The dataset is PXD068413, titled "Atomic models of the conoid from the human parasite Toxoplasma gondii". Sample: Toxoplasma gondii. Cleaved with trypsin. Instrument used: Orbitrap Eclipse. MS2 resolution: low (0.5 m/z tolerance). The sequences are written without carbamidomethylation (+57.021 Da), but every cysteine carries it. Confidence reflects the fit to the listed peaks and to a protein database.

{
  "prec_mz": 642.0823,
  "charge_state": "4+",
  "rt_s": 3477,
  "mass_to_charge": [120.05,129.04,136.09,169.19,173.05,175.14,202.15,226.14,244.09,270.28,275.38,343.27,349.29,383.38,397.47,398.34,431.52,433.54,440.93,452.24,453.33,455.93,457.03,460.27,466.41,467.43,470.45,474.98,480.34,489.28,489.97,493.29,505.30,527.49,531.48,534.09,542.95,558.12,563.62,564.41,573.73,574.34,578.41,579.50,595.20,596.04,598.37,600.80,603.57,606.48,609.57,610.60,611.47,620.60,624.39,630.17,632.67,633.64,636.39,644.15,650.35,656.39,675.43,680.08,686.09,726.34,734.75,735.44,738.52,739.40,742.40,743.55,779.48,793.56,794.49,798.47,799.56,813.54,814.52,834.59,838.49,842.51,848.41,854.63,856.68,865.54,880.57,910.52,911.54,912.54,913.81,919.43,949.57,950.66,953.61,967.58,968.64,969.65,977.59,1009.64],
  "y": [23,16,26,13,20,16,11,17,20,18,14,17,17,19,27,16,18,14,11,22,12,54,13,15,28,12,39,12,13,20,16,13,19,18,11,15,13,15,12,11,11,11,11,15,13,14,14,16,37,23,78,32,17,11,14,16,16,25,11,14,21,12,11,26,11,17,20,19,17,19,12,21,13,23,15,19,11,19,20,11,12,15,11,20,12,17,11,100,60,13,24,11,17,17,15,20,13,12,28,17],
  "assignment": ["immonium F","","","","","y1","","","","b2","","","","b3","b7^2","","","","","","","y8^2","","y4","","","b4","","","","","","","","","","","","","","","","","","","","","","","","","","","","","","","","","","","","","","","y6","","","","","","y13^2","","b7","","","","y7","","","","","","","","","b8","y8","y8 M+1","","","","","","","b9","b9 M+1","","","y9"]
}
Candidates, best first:
1. RLISPPESSLQSNFVPSHEEVGR [confident]
Molecular formula: C111H177N33O37
Calculated mass: 2564.2983 Da
Precursor error: +0.7 ppm
Protein match: Uncharacterized protein (TGME49_235380, S8EZW4)
Location: 533-555
Precursor neutral mass: 2564.300 Da